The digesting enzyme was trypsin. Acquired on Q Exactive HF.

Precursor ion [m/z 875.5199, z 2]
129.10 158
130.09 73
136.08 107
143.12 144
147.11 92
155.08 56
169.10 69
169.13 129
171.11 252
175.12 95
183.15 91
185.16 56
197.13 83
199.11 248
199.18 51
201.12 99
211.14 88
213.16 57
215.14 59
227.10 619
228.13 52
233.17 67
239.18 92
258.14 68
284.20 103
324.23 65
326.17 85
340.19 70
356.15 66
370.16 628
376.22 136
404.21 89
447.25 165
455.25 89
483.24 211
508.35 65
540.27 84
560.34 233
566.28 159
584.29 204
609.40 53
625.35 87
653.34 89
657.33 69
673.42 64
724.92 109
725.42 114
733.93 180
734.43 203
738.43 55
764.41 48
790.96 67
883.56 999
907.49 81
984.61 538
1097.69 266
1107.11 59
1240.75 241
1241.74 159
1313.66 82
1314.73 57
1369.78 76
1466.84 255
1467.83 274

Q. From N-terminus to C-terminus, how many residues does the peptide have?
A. 16 residues in total.

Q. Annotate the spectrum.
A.
y1+: 147.11
y3+: 376.22
y4+: 447.25
y5+: 560.34
y6+: 673.42
y8+: 883.56
y9+: 984.61
y10+: 1097.69
y11+: 1240.75
y13+: 1466.84
y13++: 733.93
b2+: 171.11
b3+: 284.20
b6+: 653.34
y1-H2O+: 129.10
y1-NH3+: 130.09
y2-NH3+: 258.14
y13-H2O++: 724.92
y13-NH3++: 725.42
a2+: 143.12
internal LP-CO: 183.15
internal LT-H2O: 197.13
internal TP: 199.11
internal LP: 211.14
internal LT: 215.14
internal PE: 227.10
internal LPE: 340.19
internal PEE[+14.0157]: 370.16
internal E[+14.0157]LTP: 455.25
internal LPEE[+14.0157]: 483.24
internal PLILA: 508.35
internal PEE[+14.0157]LT: 584.29
internal PLILAT: 609.40
y13++ isotope: 734.43

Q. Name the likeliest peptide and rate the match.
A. GLLPEE[+14.0157]LTPLILATQK 90%

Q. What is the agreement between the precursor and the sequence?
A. m/z calculated: 875.5217. Resulting error: -2.0 ppm.

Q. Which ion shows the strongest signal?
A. For m/z 883.56, the assignment is y8+: the last 8 residues (PLILATQK), charge 1+.

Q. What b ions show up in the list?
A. b2, b3 and b6.